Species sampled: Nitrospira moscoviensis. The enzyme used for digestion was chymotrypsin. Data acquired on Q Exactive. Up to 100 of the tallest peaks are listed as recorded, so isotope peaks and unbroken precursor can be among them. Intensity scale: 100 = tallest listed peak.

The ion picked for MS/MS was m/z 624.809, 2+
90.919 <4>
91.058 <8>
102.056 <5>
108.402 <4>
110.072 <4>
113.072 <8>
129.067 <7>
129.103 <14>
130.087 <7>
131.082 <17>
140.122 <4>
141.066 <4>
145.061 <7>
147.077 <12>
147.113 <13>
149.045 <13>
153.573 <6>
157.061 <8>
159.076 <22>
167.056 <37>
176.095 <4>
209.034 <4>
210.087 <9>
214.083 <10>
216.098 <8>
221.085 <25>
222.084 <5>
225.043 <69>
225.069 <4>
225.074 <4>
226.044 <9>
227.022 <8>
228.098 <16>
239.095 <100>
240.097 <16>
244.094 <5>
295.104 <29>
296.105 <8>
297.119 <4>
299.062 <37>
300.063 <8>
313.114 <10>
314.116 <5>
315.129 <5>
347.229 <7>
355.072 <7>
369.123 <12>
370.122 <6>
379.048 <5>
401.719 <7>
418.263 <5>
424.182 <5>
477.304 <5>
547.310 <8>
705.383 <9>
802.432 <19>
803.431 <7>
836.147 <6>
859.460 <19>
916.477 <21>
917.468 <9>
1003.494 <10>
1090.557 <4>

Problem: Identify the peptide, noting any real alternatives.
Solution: ASSSGGPGTEATVK
ID confidence: near certain

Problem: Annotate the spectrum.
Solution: 102.056 -> imm E, 129.103 -> y_1-H2O, 130.087 -> y_1-NH3, 131.082 -> a_2, 141.066 -> b_2-H2O, 147.113 -> y_1, 159.076 -> b_2, 228.098 -> b_3-H2O, 315.129 -> b_4-H2O, 347.229 -> y_3, 401.719 -> y_8^2, 418.263 -> y_4, 547.310 -> y_5, 705.383 -> y_7, 802.432 -> y_8, 803.431 -> y_8 M+1, 859.460 -> y_9, 916.477 -> y_10, 1003.494 -> y_11, 1090.557 -> y_12

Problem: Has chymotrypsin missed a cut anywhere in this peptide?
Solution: No.

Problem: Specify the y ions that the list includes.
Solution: y1, y3, y4, y5, y7, y8, y9, y10, y11 and y12.

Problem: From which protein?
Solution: Putative Vitamin B12 transporter BtuB (NITMOv2_1830, A0A0K2GBC1), residues 90 to 103.

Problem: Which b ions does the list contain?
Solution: b2.